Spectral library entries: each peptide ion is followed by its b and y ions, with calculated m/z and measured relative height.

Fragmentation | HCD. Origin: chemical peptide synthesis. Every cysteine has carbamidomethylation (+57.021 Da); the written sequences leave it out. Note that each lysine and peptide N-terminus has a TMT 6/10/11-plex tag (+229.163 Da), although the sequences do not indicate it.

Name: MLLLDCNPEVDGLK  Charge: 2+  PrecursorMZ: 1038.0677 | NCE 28
<361.211, 230> "b1"
<376.276, 310> "y1"
<474.295, 290> "b2"
<489.360, 40> "y2"
<546.381, 1000> "y3"
<587.379, 410> "b3"
<661.408, 180> "y4"
<700.463, 300> "b4"
<760.477, 120> "y5"
<815.490, 540> "b5"
<889.519, 20> "y6"
<975.520, 110> "b6"
<986.572, 380> "y7"
<1089.563, 270> "b7"
<1100.615, 80> "y8"
<1260.646, 260> "y9"
<1315.659, 70> "b9"
<1375.672, 180> "y10"
<1414.727, 50> "b10"
<1488.757, 130> "y11"
<1529.754, 210> "b11"
<1601.841, 50> "y12"
<1699.860, 30> "b13"

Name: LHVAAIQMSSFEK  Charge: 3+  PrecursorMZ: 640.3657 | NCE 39
<240.660, 80> "b2++"
<290.194, 280> "b3++"
<325.713, 780> "b4++"
<343.254, 100> "b1"
<361.232, 1000> "b5++"
<376.276, 370> "y1"
<417.774, 120> "b6++"
<480.313, 420> "b2"
<481.803, 180> "b7++"
<505.318, 330> "y2"
<547.323, 30> "b8++"
<579.382, 150> "b3"
<650.419, 250> "b4"
<652.387, 230> "y3"
<721.456, 450> "b5"
<739.419, 230> "y4"
<826.451, 330> "y5"
<834.540, 200> "b6"
<957.491, 160> "y6"
<962.598, 40> "b7"
<1085.550, 50> "y7"

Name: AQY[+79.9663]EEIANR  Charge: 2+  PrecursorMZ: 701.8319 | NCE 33
<175.119, 1000> "y1"
<289.162, 420> "y2"
<301.207, 680> "b1"
<360.199, 780> "y3"
<429.266, 310> "b2"
<473.283, 650> "y4"
<551.732, 30> "y8++"
<602.326, 300> "y5"
<672.296, 170> "b3"
<731.368, 70> "y6"
<801.338, 280> "b4"
<930.381, 700> "b5"
<974.398, 90> "y7"
<1043.465, 390> "b6"
<1102.456, 90> "y8"
<1114.502, 290> "b7"
<1228.545, 270> "b8"

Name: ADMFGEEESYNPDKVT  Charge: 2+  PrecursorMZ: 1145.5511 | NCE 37
<301.207, 190> "b1"
<416.234, 1000> "b2"
<547.275, 300> "b3"
<576.392, 610> "y3"
<691.419, 30> "y4"
<694.343, 210> "b4"
<751.365, 120> "b5"
<788.472, 410> "y5"
<880.407, 160> "b6"
<902.514, 110> "y6"
<1009.450, 120> "b7"
<1036.488, 90> "b14++"
<1065.578, 30> "y7"
<1086.022, 30> "b15++"
<1138.492, 120> "b8"
<1152.610, 40> "y8"
<1225.524, 80> "b9"
<1281.652, 20> "y9"
<1388.588, 30> "b10"
<1410.695, 20> "y10"
<1502.631, 70> "b11"
<1596.759, 20> "y12"
<1714.710, 20> "b13"

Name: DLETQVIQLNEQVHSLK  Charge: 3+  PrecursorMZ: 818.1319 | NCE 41
<345.197, 220> "b1"
<357.229, 100> "y4++"
<376.276, 490> "y1"
<458.281, 170> "b2"
<489.360, 350> "y2"
<576.392, 690> "y3"
<587.324, 480> "b3"
<592.335, 20> "y8++"
<688.371, 270> "b4"
<713.451, 430> "y4"
<812.519, 110> "y5"
<816.430, 1000> "b5"
<915.498, 670> "b6"
<940.578, 40> "y6"
<1028.583, 240> "b7"
<1069.620, 20> "y7"
<1156.641, 100> "b8"
<1183.663, 30> "y8"
<1269.725, 20> "b9"
<1296.747, 20> "y9"

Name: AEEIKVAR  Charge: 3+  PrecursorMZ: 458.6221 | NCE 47
<175.119, 1000> "y1"
<246.156, 160> "y2"
<301.207, 270> "b1"
<345.224, 180> "y3"
<408.287, 70> "y5++"
<430.250, 500> "b2"
<472.808, 60> "y6++"
<515.321, 410> "b5++"
<559.292, 980> "b3"
<564.855, 20> "b6++"
<672.377, 240> "b4"

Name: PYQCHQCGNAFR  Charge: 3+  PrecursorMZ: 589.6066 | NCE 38
<175.119, 460> "y1"
<322.187, 110> "y2"
<327.223, 10> "b1"
<362.663, 10> "y6++"
<393.224, 100> "y3"
<426.693, 30> "y7++"
<458.221, 180> "b5++"
<490.286, 380> "b2"
<495.222, 140> "y8++"
<522.250, 330> "b6++"
<564.289, 460> "y5"
<575.237, 40> "y9++"
<602.265, 80> "b7++"
<618.345, 710> "b3"
<630.776, 60> "b8++"
<639.267, 20> "y10++"
<687.798, 190> "b9++"
<723.316, 120> "b10++"
<724.320, 1000> "y6"
<778.376, 630> "b4"
<852.378, 660> "y7"
<915.434, 170> "b5"
<989.437, 150> "y8"
<1149.468, 70> "y9"
<1277.526, 20> "y10"
<1440.590, 30> "y11"